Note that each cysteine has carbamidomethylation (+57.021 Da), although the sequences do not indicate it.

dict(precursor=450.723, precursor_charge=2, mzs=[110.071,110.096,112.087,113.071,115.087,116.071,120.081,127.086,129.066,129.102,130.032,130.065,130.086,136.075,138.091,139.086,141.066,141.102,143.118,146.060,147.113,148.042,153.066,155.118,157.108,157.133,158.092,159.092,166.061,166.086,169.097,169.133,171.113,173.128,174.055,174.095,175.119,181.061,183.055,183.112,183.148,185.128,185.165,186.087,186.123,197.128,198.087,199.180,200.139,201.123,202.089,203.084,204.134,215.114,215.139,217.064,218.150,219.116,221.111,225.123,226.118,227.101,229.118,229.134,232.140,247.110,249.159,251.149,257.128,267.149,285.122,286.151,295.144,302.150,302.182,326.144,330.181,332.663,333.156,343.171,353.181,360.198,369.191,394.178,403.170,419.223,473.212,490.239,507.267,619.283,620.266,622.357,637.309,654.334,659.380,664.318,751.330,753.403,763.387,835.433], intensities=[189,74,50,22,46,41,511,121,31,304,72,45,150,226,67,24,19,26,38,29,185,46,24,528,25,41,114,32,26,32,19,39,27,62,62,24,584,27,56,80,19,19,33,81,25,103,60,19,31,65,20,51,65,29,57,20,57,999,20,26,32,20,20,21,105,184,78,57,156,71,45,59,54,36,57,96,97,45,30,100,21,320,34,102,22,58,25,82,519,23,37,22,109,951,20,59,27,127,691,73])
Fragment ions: y1 +R at 175.119, y3 +GQ at 360.198, y4 +F at 507.267, y5 +F at 654.334, y6 +V at 753.403, b2 +M[Oxidation]V at 247.110, b3 +F at 394.178, y1-18 at 157.108, y1-17 at 158.092, y2-17 at 286.151, y3-17 at 343.171, y4-17 at 490.239, y5-17 at 637.309, b2-64 at 183.112, b3-64 at 330.181, a2 at 219.116, internal-GQ at 186.087, internal-FF-28 at 267.149, internal-FF at 295.144, internal-FGQ at 333.156, R-17 immonium at 112.087, F immonium at 120.081
Best candidate: M[Oxidation]VFFGQR (99%)
Modified residues: oxidation on M1 | Molecular formula: C41H61N11O10S | Intensity explained: 49% | Cleavages seen: 5 of 6 | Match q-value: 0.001 | Residues whose order the peaks leave open: G5-Q6

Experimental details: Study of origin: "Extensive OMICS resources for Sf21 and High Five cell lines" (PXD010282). Species in the dataset: Spodoptera frugiperda and Trichoplusia ni. Sample details: strain: Sf21; material: cells; extract: tryptic peptides, high pH reversed-phase prefractionated; method: MaxQuant Andromeda peak list, HCD FTMS. The proteins underwent trypsin digestion. The software merged each recognised isotope cluster into one peak at charge 1.